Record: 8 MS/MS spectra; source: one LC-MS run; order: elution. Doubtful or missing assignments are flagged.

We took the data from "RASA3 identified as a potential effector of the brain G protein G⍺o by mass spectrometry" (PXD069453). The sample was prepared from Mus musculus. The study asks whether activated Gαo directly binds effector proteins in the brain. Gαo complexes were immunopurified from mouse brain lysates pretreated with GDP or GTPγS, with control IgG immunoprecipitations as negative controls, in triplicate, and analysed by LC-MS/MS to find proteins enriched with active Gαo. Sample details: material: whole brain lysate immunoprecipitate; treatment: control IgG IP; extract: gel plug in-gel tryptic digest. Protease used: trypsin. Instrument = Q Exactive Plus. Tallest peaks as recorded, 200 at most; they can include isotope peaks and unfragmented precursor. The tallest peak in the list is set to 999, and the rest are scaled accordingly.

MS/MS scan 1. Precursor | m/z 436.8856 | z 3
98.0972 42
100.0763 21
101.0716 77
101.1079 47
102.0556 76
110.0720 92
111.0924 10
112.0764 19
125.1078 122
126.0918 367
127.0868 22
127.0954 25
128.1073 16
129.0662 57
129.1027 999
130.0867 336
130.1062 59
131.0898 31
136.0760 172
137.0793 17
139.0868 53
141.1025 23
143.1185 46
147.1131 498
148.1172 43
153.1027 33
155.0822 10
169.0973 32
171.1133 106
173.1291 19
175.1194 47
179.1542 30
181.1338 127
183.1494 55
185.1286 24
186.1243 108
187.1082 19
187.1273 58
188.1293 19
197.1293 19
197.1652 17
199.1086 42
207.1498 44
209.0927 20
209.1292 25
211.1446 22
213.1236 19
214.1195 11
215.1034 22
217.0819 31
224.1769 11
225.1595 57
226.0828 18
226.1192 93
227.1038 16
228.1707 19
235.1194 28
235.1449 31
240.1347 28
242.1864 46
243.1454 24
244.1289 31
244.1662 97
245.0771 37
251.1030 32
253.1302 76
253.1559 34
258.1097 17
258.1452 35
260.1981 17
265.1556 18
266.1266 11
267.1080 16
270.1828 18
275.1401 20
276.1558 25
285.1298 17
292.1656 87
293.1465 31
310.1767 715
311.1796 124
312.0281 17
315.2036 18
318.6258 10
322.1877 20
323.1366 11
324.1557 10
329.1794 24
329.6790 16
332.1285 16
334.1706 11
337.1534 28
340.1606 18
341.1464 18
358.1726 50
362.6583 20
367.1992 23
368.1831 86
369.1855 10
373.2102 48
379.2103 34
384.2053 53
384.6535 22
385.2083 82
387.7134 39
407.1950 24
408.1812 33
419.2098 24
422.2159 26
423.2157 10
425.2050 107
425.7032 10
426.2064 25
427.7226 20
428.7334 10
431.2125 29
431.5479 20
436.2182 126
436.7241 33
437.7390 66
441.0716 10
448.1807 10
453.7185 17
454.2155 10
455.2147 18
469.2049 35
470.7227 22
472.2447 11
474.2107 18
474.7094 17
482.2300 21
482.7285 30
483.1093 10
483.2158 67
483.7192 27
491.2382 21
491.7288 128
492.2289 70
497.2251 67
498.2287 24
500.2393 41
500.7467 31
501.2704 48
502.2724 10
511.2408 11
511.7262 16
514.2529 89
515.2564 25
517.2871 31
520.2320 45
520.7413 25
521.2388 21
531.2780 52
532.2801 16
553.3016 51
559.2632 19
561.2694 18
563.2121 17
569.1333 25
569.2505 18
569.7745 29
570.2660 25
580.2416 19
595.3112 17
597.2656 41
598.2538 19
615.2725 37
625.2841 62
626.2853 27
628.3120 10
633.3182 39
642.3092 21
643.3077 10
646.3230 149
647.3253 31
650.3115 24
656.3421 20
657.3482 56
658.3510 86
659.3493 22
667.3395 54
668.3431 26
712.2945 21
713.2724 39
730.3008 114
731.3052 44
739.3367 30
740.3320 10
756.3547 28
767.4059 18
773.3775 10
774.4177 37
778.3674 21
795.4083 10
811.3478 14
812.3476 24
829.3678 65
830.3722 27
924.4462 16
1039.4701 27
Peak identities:
imm Q 101.0716
imm K 101.1079
imm E 102.0556
y1-H2O 129.1027
y1-NH3 130.0867
y1-H2O isotope 130.1062
y1-NH3 isotope 131.0898
imm Y 136.0760
imm Y isotope 137.0793
a1 143.1185
y1 147.1131
y1 isotope 148.1172
b1 171.1133
a2 242.1864
b2-NH3 253.1559
b2 270.1828
y2-H2O 292.1656
y2-NH3 293.1465
y2 310.1767
y2 isotope 311.1796
y5++ 334.1706
int NKD 358.1726
b3-H2O 367.1992
b3-NH3 368.1831
b3-NH3 isotope 369.1855
b3 385.2083
y3-H2O 407.1950
y3-NH3 408.1812
y3 425.2050
y3 isotope 426.2064
prec-NH3+++ 431.2125
prec-NH3+++ isotope 431.5479
y7-H2O++ 453.7185
b8-H2O++ 491.2382
b8-NH3++ 491.7288
b8-NH3++ isotope 492.2289
b4-NH3 497.2251
b4-NH3 isotope 498.2287
b8++ 500.2393
y8-H2O++ 511.2408
y8-NH3++ 511.7262
b4 514.2529
b4 isotope 515.2564
y8++ 520.2320
int NKDY 521.2388
y4 553.3016
y9++ 569.7745
b5-NH3 625.2841
b5-NH3 isotope 626.2853
b5 642.3092
b5 isotope 643.3077
y5-NH3 650.3115
y5 667.3395
y5 isotope 668.3431
b6-NH3 739.3367
b6 756.3547
y6-NH3 778.3674
y6 795.4083
y7 924.4462
y8 1039.4701
Proposed sequence: (+42.01)-KVDEQNKDYK
Reliability: 90%

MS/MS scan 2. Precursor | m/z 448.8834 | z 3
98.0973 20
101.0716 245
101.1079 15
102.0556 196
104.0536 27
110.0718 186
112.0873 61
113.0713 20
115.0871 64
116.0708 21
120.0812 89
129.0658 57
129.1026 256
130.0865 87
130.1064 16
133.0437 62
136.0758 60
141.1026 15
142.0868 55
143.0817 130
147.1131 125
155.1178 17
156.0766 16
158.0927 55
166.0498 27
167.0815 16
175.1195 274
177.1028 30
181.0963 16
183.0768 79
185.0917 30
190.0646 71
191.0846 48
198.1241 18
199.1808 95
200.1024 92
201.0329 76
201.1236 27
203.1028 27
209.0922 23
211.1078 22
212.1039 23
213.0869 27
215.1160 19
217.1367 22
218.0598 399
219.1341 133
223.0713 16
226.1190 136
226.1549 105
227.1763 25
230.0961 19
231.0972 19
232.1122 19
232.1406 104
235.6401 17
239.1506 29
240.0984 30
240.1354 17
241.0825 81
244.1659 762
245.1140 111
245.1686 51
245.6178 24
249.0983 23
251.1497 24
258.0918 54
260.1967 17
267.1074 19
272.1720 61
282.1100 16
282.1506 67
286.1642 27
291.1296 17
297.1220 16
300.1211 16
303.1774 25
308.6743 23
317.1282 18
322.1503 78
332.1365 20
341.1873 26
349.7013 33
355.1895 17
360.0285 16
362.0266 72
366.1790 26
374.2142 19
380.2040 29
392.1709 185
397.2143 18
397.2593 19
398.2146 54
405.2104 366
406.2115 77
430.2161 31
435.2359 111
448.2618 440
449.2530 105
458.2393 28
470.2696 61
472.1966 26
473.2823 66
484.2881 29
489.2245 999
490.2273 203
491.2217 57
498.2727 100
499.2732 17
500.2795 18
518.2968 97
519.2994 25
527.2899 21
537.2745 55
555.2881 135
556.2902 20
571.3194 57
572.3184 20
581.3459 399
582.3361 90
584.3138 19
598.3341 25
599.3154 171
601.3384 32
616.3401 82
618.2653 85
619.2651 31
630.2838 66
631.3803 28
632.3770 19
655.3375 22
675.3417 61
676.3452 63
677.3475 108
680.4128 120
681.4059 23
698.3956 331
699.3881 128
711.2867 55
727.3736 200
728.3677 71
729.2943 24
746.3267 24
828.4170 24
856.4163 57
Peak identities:
a1 98.0973
imm Q 101.0716
imm E 102.0556
imm R-NH3 112.0873
imm C(cam) 133.0437
y1-NH3 158.0927
y1 175.1195
y2-NH3 215.1160
y2 232.1406
y4++ 245.1140
y4++ isotope 245.6178
b6-H2O++ 355.1895
y3 392.1709
a4 470.2696
y4-NH3 472.1966
y4 489.2245
y4 isotope 490.2273
b4 498.2727
b4 isotope 499.2732
a5 571.3194
a5 isotope 572.3184
b5 599.3154
y5 618.2653
y5 isotope 619.2651
b6 727.3736
y6-NH3 729.2943
y6 746.3267
a7 828.4170
b7 856.4163
Proposed sequence: (+26.02)-VRDTTQEPC(+57.02)GR
Reliability: 40%

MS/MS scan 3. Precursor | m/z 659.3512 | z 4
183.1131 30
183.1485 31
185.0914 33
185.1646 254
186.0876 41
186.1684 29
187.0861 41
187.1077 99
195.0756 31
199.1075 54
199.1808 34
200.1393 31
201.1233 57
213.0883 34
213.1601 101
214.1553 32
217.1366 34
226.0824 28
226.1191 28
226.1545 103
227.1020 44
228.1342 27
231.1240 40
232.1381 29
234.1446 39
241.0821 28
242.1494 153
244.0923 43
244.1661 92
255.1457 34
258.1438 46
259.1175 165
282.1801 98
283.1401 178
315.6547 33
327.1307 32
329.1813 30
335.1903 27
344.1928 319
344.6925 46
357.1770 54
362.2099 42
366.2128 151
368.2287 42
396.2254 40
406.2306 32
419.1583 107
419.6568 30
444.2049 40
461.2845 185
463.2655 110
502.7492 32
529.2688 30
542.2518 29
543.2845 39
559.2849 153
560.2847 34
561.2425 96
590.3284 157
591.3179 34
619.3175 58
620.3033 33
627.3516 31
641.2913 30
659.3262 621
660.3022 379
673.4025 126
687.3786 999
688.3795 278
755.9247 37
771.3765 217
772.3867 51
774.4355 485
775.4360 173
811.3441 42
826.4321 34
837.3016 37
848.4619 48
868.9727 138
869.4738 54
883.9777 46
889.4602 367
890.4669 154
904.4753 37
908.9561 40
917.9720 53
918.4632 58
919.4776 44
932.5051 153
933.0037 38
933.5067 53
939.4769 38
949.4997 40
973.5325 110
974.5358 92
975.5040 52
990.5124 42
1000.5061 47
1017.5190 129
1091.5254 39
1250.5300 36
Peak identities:
int SL-H2O 183.1131
int PS 185.0914
int GQ 186.0876
int PE-CO 199.1075
int SL 201.1233
int PAG 226.1191
b2 226.1545
int PE 227.1020
b5-H3PO4++ 232.1381
int LPA 282.1801
y6-H2O++ 335.1903
y6++ 344.1928
y6++ isotope 344.6925
b4-H3PO4 366.2128
y4 461.2845
b5-H3PO4 463.2655
b5 561.2425
y5 590.3284
b7-H3PO4 673.4025
y6 687.3786
y6 isotope 688.3795
y13++ 755.9247
b7 771.3765
b7 isotope 772.3867
y15++ 848.4619
b17-H3PO4++ 868.9727
b17-H3PO4++ isotope 869.4738
y16++ 883.9777
b17-H2O++ 908.9561
b17++ 917.9720
y17++ 932.5051
y17++ isotope 933.0037
y17++ 2nd isotope 933.5067
b9 939.4769
Proposed sequence: KPAS(+79.97)PPLPAGQQERPSLIPETGRK
Reliability: 85%

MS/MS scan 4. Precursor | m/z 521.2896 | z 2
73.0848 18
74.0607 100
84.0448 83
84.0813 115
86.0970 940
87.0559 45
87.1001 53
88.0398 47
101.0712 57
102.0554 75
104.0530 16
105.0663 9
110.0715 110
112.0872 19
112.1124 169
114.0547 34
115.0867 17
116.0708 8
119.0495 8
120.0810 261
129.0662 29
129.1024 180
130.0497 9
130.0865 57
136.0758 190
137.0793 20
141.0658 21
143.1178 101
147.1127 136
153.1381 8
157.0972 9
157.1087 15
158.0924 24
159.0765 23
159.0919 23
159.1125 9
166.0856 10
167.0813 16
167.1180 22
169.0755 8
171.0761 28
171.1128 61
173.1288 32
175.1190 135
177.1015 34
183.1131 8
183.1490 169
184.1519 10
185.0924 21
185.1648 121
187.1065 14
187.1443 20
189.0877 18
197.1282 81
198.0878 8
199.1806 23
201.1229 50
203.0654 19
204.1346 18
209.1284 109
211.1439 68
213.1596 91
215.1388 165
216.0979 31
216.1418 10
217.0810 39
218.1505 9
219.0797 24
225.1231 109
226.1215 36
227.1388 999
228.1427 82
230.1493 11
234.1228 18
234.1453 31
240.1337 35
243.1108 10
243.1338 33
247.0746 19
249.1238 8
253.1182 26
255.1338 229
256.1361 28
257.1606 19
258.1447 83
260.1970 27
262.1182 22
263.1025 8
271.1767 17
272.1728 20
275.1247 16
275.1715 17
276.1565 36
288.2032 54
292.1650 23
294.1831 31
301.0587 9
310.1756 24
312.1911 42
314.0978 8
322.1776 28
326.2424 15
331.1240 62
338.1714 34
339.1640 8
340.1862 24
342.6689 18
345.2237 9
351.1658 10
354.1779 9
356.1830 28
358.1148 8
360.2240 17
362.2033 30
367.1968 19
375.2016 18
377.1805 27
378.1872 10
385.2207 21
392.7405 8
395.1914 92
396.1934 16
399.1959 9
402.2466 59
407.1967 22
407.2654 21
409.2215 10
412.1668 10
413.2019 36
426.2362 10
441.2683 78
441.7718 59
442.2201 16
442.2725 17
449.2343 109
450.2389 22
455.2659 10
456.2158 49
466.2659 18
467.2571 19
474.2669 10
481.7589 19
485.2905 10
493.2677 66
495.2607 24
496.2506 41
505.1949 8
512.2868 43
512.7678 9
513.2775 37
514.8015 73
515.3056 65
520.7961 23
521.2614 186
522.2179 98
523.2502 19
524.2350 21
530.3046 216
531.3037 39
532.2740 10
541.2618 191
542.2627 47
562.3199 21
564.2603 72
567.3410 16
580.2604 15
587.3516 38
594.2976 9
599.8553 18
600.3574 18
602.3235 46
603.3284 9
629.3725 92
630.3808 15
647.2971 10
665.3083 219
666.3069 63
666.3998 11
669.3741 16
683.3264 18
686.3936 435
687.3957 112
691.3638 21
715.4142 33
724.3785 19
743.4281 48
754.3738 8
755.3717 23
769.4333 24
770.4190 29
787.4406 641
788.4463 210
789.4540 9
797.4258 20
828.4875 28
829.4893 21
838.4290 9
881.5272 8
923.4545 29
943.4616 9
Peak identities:
imm T 74.0607
imm Q-NH3 84.0448
imm L/I 86.0970
imm N 87.0559
imm L/I isotope 87.1001
imm D 88.0398
imm Q 101.0712
imm R-NH3 112.0872
a1 114.0547
int GV-CO 129.1024
int TG-H2O 141.0658
int GV 157.0972
y1-H2O 157.1087
y1-NH3 158.0924
int TG 159.0765
y1 175.1190
int LT-CO 187.1443
int LT-H2O 197.1282
int LT 215.1388
int LT isotope 216.1418
a2 227.1388
a2 isotope 228.1427
int TGV-H2O 240.1337
int QN 243.1108
b2 255.1338
b2 isotope 256.1361
int TGV 258.1447
y2-NH3 271.1767
y2 288.2032
b3-H2O 338.1714
b3 356.1830
y3-NH3 385.2207
b4-H2O 395.1914
b4-H2O isotope 396.1934
int GVQN 399.1959
y3 402.2466
b4 413.2019
prec-H2O++ 512.2868
y4-NH3 513.2775
y4 530.3046
y4 isotope 531.3037
y5 629.3725
y5 isotope 630.3808
y6-NH3 669.3741
y6 686.3936
y6 isotope 687.3957
b7 754.3738
y7-H2O 769.4333
y7-NH3 770.4190
y7 787.4406
y7 isotope 788.4463
y7 2nd isotope 789.4540
Proposed sequence: (+26.02)-DLTGVQNLR
Reliability: 80%

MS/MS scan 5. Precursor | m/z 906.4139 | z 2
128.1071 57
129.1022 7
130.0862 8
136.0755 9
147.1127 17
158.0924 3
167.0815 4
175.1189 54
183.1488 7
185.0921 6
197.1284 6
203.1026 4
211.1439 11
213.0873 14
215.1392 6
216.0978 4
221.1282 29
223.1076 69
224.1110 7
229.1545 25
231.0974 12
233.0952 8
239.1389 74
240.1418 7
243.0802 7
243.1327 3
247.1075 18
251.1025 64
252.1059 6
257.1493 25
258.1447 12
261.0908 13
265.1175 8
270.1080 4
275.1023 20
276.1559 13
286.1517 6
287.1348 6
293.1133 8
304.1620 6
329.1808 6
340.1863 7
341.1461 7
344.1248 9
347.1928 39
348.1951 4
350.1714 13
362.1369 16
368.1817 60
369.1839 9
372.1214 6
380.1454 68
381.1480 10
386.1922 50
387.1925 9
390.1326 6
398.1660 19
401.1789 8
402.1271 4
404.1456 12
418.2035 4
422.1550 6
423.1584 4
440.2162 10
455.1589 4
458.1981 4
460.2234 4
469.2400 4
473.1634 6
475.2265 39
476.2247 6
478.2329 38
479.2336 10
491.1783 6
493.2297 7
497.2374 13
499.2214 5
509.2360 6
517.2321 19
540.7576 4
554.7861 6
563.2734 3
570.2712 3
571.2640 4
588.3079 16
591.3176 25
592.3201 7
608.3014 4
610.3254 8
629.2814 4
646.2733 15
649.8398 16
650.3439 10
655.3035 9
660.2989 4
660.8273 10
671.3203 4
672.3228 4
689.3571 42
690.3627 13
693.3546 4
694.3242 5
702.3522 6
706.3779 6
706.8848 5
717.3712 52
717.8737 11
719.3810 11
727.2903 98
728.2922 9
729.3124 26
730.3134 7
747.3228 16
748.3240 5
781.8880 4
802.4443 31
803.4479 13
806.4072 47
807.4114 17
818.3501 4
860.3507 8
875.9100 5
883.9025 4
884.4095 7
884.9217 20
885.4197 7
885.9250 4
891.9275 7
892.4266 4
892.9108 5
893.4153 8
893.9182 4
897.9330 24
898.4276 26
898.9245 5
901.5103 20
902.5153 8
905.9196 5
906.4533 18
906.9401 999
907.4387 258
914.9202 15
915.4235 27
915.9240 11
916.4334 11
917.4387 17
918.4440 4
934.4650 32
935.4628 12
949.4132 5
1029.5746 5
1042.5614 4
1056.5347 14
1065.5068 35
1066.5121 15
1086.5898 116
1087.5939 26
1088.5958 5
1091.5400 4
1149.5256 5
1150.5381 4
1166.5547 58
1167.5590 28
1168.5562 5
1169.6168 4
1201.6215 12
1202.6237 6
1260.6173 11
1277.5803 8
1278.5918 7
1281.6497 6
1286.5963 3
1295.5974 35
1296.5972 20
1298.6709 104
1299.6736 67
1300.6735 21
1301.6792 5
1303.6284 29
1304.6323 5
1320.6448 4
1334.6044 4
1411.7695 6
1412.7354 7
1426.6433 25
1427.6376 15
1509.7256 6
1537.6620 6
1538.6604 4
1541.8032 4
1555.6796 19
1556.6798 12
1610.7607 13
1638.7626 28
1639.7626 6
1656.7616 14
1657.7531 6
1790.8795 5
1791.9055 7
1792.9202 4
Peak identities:
a1 128.1071
y1-H2O 129.1022
y1-NH3 130.0862
y1 147.1127
a2 229.1545
b2-H2O 239.1389
b2-H2O isotope 240.1418
b2 257.1493
y2-H2O 258.1447
y2 276.1559
y3-H2O 329.1808
int TEM-H2O 344.1248
y3 347.1928
y3 isotope 348.1951
int TEM 362.1369
b3-H2O 368.1817
b3-H2O isotope 369.1839
int EME-H2O 372.1214
b3 386.1922
b3 isotope 387.1925
int EME 390.1326
y4-H2O 460.2234
y4 478.2329
y4 isotope 479.2336
int TEME 491.1783
b4-H2O 499.2214
b4 517.2321
y5 591.3176
y5 isotope 592.3201
b5 646.2733
y6-NH3 702.3522
y6 719.3810
b6-H2O 729.3124
b6-H2O isotope 730.3134
b6 747.3228
b6 isotope 748.3240
y7 806.4072
y7 isotope 807.4114
b7-H2O 860.3507
y8-NH3 917.4387
y8-NH3 isotope 918.4440
y8 934.4650
y8 isotope 935.4628
y9 1065.5068
y9 isotope 1066.5121
y10-NH3 1149.5256
y10-NH3 isotope 1150.5381
y10 1166.5547
y10 isotope 1167.5590
y10 2nd isotope 1168.5562
y11-H2O 1277.5803
y11-H2O isotope 1278.5918
y11 1295.5974
y11 isotope 1296.5972
b11 1334.6044
y12 1426.6433
y12 isotope 1427.6376
y13-H2O 1537.6620
y13-H2O isotope 1538.6604
y13 1555.6796
y13 isotope 1556.6798
Proposed sequence: (+42.01)-LTEMETMQSQLMAEK
Reliability: 85%

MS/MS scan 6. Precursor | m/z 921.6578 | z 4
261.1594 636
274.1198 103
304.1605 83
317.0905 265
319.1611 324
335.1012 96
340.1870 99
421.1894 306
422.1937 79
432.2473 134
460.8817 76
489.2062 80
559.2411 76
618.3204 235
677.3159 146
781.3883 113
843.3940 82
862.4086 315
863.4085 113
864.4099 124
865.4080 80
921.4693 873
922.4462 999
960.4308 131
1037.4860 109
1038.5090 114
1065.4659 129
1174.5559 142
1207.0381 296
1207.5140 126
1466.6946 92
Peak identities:
b2 261.1594
int LC(+57.02) 274.1198
int C(+57.02)SS-H2O 317.0905
y3 319.1611
int C(+57.02)SS 335.1012
int PLE 340.1870
b3 421.1894
b3 isotope 422.1937
y4 432.2473
y5 618.3204
y6 781.3883
y14++ 843.3940
y8 1037.4860
y9 1174.5559
Proposed sequence: FLC(+57.02)SSPLEAEHPADGPEC(+57.02)GYGSFHQQYWLDGK selected as M+1
Reliability: 90%

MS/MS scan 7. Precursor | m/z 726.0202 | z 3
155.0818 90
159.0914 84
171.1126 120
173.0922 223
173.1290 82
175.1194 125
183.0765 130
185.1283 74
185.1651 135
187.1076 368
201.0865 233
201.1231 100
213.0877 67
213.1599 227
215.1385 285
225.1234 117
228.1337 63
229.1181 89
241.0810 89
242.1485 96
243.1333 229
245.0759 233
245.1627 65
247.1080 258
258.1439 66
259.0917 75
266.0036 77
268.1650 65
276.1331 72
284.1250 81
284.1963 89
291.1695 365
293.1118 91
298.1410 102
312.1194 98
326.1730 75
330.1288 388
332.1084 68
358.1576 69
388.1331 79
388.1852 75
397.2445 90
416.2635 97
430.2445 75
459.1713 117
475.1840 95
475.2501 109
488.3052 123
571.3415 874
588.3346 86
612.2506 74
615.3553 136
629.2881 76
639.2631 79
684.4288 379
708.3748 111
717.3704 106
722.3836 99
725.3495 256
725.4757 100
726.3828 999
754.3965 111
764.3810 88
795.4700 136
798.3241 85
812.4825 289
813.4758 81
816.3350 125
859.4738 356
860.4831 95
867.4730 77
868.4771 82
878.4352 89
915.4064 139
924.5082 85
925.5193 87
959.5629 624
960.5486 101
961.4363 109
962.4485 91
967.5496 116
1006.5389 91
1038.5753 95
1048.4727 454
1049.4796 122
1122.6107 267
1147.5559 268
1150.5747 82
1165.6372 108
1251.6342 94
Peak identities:
imm W 159.0914
y2-NH3 201.1231
a2 215.1385
b2-H2O 225.1234
b2 243.1333
y4 475.2501
y5 588.3346
b5-H2O 612.2506
y6 717.3704
y13-H2O++ 764.3810
b6-H2O 798.3241
b6 816.3350
b7 915.4064
y8 961.4363
y9 1048.4727
y9 isotope 1049.4796
y10 1147.5559
Proposed sequence: ELEEEWVIVSDEEIQEAK selected as M+1
Reliability: 99%

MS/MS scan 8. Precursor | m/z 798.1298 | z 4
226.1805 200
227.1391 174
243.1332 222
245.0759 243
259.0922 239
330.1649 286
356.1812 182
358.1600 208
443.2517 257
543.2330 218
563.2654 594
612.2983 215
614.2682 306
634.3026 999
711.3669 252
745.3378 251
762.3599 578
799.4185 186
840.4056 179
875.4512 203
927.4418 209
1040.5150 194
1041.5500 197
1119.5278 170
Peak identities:
b2 227.1391
int LE 243.1332
int ED 245.0759
int EE 259.0922
b3 356.1812
int VEE 358.1600
y5 563.2654
b5 612.2983
y6 634.3026
b6 711.3669
y7-NH3 745.3378
y7 762.3599
b7 840.4056
y8 875.4512
y10 1119.5278
Proposed sequence: (+42.01)-ALEQQVEEMKTQLEELEDELQATEDAK
Reliability: 40%